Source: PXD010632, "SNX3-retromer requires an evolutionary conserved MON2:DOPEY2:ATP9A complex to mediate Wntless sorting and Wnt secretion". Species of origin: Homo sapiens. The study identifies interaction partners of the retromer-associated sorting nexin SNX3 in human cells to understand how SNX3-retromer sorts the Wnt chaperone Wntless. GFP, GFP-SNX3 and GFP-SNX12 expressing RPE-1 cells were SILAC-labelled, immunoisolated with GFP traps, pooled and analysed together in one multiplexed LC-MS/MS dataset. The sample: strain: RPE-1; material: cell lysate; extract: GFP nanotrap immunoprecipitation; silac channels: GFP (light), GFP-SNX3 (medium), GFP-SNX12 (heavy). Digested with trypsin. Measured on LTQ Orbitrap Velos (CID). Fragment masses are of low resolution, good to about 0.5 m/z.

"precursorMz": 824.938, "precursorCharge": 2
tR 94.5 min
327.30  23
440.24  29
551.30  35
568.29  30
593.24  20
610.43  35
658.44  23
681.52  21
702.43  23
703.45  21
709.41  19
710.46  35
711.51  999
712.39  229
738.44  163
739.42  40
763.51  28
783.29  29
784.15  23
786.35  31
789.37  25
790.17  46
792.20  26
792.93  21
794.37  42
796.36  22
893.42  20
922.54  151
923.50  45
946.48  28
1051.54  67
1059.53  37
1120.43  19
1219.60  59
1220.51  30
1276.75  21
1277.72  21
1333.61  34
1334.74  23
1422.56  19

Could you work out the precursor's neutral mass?
The expression (m/z − 1.00728) × 2 evaluates to 1647.861 Da.

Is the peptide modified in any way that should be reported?
Yes, it is modified: a heavy SILAC label on K17.

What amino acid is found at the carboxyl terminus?
K, that is, lysine.

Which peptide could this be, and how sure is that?
VSEGGPAEIAGLQIGDK(+8.01) - secure, 99%

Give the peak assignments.
y3 +GDK(+8.01) (327.30); y4 +I (440.24); y5 +Q (568.29); y6 +L (681.52); y7 +G (738.44); y9 +IA (922.54); y10 +E (1051.54); y12 +PA (1219.60); y12(2+) (610.43); y13 +G (1276.75); y14 +G (1333.61); y5-NH3 (551.30); y14-H2O(2+) (658.44); b8-H2O (709.41); b10-H2O (893.42); y7+i (739.42); y9+i (923.50); y12+i (1220.51); y13+i (1277.72); y14+i (1334.74)